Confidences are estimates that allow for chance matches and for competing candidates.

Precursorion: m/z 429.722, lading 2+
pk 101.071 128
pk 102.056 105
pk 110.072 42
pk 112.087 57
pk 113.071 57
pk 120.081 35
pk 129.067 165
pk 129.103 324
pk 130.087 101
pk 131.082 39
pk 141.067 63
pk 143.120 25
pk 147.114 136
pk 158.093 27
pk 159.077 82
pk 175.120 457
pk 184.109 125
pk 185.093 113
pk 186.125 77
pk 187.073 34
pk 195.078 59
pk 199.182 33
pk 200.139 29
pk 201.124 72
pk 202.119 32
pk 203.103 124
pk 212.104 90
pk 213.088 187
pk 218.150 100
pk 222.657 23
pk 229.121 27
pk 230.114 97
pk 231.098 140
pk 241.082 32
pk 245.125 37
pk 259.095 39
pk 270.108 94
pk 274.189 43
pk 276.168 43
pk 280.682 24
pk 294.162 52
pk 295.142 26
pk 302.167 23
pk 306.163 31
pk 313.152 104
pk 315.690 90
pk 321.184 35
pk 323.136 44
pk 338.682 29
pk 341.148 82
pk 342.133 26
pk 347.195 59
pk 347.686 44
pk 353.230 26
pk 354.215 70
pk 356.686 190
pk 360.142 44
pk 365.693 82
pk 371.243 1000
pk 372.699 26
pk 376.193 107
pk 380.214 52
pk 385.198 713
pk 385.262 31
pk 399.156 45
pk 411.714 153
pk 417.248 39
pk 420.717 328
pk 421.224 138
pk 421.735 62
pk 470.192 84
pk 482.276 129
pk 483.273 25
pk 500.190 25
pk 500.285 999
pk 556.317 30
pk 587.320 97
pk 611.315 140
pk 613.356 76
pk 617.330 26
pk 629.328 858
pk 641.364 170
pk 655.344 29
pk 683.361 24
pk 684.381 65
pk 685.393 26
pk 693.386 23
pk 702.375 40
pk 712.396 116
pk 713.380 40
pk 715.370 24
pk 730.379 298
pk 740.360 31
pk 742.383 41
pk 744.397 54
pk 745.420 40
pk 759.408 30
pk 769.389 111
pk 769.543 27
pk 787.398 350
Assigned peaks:
- 101.071: a2
- 102.056: imm. E
- 112.087: imm. R-17
- 129.067: b2
- 131.082: int(GT-28)
- 141.067: int(GT-18)
- 158.093: y1-17
- 159.077: int(GT)
- 175.120: y1
- 202.119: a3
- 203.103: int(TE-28)
- 212.104: b3-18
- 213.088: int(TE-18)
- 230.114: b3
- 231.098: int(TE)
- 241.082: int(EE-18)
- 259.095: int(EE)
- 274.189: y2
- 306.163: y5-18^2
- 341.148: b4-18
- 342.133: int(TEE-18)
- 353.230: y3-18
- 354.215: y3-17
- 356.686: y6-18^2
- 360.142: int(TEE)
- 365.693: y6^2
- 371.243: y3
- 385.198: y7-18^2
- 420.717: p-18^2
- 470.192: b5-18
- 482.276: y4-18
- 500.285: y4
- 611.315: y5-18
- 629.328: y5
- 730.379: y6
- 769.389: y7-18
- 787.398: y7
Assignment: AGTEEPVR
Estimated confidence: very strong
Could also be: none
Mods: none
Chemical formula: C35H59N11O14
Explained intensity: 66%
Cleavages seen: 7 of 7
Protein: NADH-quinone oxidoreductase subunit NuoE (C3Y92_14355, A0A4P6HQB7)
Position in protein: 157-164
Precursor neutral mass: 857.429 Da
Residues whose order the peaks leave open: none

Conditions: Sample details: material: cells; genotype: wild type; treatment: electron donor: methanol; dose: 20 mM; medium: sulfate basal medium with cobalt and vitamin B12; time: mid-exponential phase. Peptides were produced with trypsin as the protease. How were the spectra acquired? On Orbitrap Exploris 480, using HCD.